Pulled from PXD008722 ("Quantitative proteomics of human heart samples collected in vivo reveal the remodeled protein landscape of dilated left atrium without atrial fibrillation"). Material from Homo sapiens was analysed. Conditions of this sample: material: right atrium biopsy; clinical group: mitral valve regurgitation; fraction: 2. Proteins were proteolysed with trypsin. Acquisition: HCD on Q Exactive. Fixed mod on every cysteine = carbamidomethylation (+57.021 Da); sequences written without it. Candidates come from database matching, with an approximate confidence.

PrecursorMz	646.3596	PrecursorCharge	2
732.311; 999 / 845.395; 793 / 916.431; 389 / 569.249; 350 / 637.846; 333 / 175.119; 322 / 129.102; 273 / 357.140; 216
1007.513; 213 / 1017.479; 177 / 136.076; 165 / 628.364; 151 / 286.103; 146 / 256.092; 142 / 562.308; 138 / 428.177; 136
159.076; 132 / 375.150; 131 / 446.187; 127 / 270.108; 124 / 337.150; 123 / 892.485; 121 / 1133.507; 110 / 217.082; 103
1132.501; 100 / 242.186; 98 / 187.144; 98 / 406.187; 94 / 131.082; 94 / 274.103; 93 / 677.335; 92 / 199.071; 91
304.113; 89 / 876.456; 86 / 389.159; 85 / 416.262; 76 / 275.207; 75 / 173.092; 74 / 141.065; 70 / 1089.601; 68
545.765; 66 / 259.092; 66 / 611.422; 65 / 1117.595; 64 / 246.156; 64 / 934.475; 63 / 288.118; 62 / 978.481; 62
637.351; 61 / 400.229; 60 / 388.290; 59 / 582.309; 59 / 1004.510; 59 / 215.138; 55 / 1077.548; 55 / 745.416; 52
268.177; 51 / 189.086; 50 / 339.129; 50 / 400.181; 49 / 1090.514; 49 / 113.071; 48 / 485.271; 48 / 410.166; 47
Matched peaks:
p-NH3++	637.846
y1	175.119
y8	1007.513
y7	892.485
b7	876.456
y3	416.262
a9	1089.601
b9	1117.595
p-H2O++	637.351
b3	400.229
y9++	582.309
b8	1004.510
y6	745.416
b2-NH3	268.177
Rank 1: KRDFSLEQLR [99%]
Modifications: none
Molecular formula: C56H94N18O17
Backbone bonds with an ion: 7 of 9
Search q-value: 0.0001
Neutral mass: 1290.705 Da